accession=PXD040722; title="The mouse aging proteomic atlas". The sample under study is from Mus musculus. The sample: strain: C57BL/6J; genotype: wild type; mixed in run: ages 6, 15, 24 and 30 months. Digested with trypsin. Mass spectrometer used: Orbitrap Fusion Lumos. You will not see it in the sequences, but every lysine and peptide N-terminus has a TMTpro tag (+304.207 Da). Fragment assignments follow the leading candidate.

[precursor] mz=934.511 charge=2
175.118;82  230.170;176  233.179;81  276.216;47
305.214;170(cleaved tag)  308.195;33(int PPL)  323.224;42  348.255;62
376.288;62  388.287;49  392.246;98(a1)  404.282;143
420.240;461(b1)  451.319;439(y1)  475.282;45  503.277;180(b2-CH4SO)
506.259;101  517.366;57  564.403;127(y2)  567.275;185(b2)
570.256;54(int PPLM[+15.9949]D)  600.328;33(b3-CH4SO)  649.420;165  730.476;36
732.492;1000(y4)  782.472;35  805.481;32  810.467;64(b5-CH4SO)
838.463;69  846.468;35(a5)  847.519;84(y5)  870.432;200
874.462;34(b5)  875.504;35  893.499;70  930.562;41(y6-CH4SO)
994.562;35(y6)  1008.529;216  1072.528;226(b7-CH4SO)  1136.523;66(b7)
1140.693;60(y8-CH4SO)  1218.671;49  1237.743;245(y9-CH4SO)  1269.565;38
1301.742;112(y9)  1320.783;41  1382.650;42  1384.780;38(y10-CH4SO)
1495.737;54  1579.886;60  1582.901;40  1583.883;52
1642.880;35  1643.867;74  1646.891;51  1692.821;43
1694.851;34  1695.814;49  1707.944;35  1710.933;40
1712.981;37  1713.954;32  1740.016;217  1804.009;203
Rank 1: DM[+15.9949]PPLM[+15.9949]DPALK (99%)
Formula: C70[13C]14H140N14[15N]4O24S2 | Share of listed intensity explained: 56% | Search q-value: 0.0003 | Species: Mus musculus | Measured neutral mass: 1867.007 Da